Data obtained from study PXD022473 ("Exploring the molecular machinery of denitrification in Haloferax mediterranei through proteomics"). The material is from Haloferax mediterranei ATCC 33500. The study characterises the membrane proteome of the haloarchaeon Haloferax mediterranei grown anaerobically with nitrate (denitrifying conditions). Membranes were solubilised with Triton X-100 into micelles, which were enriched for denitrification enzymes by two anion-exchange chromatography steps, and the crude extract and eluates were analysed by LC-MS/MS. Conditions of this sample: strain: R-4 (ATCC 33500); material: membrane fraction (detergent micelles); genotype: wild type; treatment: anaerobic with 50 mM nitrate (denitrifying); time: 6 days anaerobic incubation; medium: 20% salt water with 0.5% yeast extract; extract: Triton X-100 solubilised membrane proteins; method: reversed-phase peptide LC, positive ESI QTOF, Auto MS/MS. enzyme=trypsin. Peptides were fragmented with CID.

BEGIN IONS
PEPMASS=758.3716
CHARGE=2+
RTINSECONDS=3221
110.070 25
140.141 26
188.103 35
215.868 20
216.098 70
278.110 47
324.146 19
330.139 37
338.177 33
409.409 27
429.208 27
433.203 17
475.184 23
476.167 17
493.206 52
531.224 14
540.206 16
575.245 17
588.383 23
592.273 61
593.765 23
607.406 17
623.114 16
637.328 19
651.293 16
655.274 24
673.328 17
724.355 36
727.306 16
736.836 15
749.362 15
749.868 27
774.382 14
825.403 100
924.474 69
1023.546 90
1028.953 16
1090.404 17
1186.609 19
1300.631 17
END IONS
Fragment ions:
m/z 338.18: y2
m/z 637.33: y5
m/z 724.36: y6
m/z 825.40: y7
m/z 924.47: y8
m/z 1023.55: y9
m/z 1186.61: y10
m/z 1300.63: y11
m/z 216.10: b2
m/z 330.14: b3
m/z 493.21: b4
m/z 592.27: b5
m/z 575.25: b5-NH3
m/z 673.33: b6-H2O
m/z 774.38: b7-H2O
m/z 188.10: a2
m/z 749.36: precursor-H2O^2
m/z 749.87: precursor-NH3^2
m/z 278.11: internal NY
Putative peptide: NTNYVVTSDALYR (0.90)
Mods: none
Molecular formula: C66H102N18O23
Theoretical neutral mass: 1514.7365 Da
Precursor mass error: -5.2 ppm
Share of listed intensity explained: 65%
Protein's organism: Haloferax mediterranei
Measured neutral mass: 1514.729 Da
Order not shown by the fragments: N1-T2, D9-L11, Y12-R13